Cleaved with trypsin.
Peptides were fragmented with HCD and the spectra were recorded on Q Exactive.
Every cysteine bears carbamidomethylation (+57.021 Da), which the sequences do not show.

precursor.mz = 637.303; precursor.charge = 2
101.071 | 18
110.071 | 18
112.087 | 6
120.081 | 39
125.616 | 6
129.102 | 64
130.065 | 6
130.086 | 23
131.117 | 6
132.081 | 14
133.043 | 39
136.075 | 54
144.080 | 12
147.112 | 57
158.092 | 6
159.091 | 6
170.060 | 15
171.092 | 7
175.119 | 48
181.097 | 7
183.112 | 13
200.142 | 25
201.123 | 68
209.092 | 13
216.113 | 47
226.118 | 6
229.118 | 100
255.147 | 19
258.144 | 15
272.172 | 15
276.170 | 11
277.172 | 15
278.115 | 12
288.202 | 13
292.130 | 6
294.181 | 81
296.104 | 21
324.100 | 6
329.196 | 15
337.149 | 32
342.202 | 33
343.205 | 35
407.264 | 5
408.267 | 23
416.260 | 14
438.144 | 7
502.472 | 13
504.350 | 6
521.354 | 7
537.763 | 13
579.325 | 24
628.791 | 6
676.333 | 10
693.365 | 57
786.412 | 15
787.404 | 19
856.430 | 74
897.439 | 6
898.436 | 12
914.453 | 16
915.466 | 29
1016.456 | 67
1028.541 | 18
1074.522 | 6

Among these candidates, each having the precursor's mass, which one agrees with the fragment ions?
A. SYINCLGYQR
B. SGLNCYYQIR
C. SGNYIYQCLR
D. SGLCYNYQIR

(D)
Matched fragment ions of the b and y series: 1 for A, 6 for B, 2 for C and 8 for D.

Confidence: 0.99
Explained peaks: 101.07 [Q immonium], 112.09 [R-NH3 immonium], 133.04 [C(cam) immonium], 136.08 [Y immonium], 158.09 [y1-NH3], 175.12 [y1], 258.14 [b3], 288.20 [y2], 416.26 [y3], 438.14 [internal CYN], 579.33 [y4], 628.79 [precursor-NH3++], 676.33 [y5-NH3], 693.37 [y5], 856.43 [y6], 1016.46 [y7]